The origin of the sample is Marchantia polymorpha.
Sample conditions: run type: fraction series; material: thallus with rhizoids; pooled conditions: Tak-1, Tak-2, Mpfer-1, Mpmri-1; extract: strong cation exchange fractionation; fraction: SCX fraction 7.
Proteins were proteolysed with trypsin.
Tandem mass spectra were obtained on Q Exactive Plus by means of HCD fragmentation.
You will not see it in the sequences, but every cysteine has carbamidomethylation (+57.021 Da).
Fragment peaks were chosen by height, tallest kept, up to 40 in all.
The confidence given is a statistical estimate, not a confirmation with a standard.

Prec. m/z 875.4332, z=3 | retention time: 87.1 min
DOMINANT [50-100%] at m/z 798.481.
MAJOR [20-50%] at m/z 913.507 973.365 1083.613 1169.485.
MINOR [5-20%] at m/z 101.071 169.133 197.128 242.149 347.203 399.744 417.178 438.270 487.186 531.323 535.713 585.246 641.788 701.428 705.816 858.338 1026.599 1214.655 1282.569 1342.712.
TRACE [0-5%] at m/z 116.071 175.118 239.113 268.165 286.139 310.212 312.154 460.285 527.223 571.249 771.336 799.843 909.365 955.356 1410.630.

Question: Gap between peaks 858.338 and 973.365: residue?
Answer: The gap comes to 115.027. The residue that fits is aspartate (D), residue mass 115.027.

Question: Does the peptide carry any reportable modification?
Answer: Yes. Modification(s): oxidation on M6.

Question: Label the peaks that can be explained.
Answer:
175.118,y1
347.203,y3
460.285,y4
531.323,y5
701.428,y7
798.481,y8
399.744,y8(2+)
913.507,y9
1026.599,y10
1083.613,y11
1214.655,y12
1342.712,y13
239.113,b2
858.338,b8
973.365,b9
487.186,b9(2+)
535.713,b10(2+)
1169.485,b11
585.246,b11(2+)
1282.569,b12
641.788,b12(2+)
1410.630,b13
705.816,b13(2+)
771.336,b14(2+)
799.843,b15(2+)
909.365,b9-64
955.356,b9-18
169.133,internal-PV-28
197.128,internal-PV
242.149,internal-LQ
268.165,internal-PGI
286.139,internal-GLD
310.212,internal-PVL
312.154,internal-VDP
417.178,internal-MGLD
438.270,internal-PVLQ
101.071,Q immonium

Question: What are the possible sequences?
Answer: THSGDM(ox)NVDPVLQMGLDPGIALATR
Match probability: 0.99

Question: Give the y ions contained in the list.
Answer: y1, y3, y4, y5, y7, y8, y9, y10, y11, y12 and y13.

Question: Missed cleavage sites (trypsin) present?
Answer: Zero missed sites.

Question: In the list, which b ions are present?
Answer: b2, b8, b9, b10, b11, b12, b13, b14 and b15.

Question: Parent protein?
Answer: transaldolase (AXG93_1913s1360, A0A176WJJ3), residues 451 to 475; the same sequence is also encoded elsewhere (other genes: 1).